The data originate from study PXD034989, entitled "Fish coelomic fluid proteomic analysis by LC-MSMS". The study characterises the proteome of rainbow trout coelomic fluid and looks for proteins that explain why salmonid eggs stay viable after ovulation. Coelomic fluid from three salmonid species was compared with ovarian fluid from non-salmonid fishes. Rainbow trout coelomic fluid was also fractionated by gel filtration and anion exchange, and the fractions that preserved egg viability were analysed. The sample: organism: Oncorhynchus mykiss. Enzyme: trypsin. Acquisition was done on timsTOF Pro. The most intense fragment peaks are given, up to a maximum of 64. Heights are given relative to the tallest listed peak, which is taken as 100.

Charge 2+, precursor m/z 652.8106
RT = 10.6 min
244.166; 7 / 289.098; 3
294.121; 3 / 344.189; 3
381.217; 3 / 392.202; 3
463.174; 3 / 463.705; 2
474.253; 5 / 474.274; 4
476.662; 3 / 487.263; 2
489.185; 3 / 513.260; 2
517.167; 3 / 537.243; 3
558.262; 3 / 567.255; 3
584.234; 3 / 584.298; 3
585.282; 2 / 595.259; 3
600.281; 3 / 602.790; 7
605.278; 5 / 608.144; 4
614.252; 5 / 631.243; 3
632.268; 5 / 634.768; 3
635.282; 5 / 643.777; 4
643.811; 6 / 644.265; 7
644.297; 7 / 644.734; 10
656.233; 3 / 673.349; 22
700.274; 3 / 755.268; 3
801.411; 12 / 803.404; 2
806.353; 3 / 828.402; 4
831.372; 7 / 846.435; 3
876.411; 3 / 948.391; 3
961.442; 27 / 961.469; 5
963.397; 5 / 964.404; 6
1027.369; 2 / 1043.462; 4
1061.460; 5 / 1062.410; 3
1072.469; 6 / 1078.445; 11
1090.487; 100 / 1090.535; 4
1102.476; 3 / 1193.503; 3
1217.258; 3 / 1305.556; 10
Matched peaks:
* 244.17 = y2
* 289.10 = internal C(+57.02)Q
* 392.20 = y7-H2O²⁺
* 474.25 = y4
* 584.30 = y5-H2O
* 585.28 = y5-NH3
* 632.27 = b5
* 643.81 = p-H2O²⁺
* 644.30 = p-NH3²⁺
* 673.35 = y6
* 801.41 = y7
* 831.37 = b7
* 961.44 = y8
* 1061.46 = b9
* 1072.47 = y9-H2O
* 1090.49 = y9
Possible identities: {"TIEC(+57.02)QAQTEPK": "high"}
Calculated monoisotopic mass: 1303.6078 Da
Precursor mass error: -0.9 ppm
Bond coverage: 6 of 10
From protein: Complement factor H (LOC110524788, A0A8C7PFP1)
Residues: 736-746
Residues the ladder does not order: T1-I2, A6-Q7, T8-E9, P10-K11